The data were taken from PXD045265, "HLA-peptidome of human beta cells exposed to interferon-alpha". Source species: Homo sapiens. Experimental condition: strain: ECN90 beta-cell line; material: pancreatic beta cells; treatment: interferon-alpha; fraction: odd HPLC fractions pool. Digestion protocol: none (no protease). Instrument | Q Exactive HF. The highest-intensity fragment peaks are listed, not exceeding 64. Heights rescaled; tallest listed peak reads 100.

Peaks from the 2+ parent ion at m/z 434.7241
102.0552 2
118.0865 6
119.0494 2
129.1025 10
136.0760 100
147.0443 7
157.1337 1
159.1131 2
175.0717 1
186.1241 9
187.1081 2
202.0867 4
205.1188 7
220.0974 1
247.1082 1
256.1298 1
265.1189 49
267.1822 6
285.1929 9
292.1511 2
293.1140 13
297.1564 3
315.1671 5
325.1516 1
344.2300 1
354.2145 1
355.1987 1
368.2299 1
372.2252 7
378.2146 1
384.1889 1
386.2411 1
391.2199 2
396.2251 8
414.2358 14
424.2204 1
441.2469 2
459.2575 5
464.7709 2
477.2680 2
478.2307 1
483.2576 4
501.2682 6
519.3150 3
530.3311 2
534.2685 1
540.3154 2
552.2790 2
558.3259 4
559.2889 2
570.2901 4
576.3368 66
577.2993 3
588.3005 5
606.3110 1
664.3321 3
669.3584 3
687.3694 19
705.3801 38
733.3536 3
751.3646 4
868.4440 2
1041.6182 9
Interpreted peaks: 102.0552 = E immonium | 118.0865 = y1+ | 136.0760 = Y immonium | 175.0717 = int SS | 186.1241 = int GK | 187.1081 = y2-H2O+ | 205.1188 = y2+ | 265.1189 = a2+ | 285.1929 = int GKV | 292.1511 = y3+ | 293.1140 = b2+ | 297.1564 = int EGK-H2O | 315.1671 = int EGK | 372.2252 = int GKVS | 391.2199 = y4+ | 414.2358 = int EGKV | 478.2307 = b4+ | 519.3150 = y5+ | 558.3259 = y6-H2O+ | 559.2889 = b5-H2O+ | 576.3368 = y6+ | 577.2993 = b5+ | 664.3321 = b6+ | 687.3694 = y7-H2O+ | 705.3801 = y7+ | 733.3536 = b7-H2O+ | 751.3646 = b7+ | 868.4440 = precursor+
Assignment: YEGKVSSV (confident, 99%)
PTMs: none | Calculated mass: 867.4338 Da | Error: -0.2 ppm | Explained intensity: 79% | Protein: Importin-9 (IPO9, Q96P70) | Observed mass: 867.434 Da | Residues the ladder does not order: none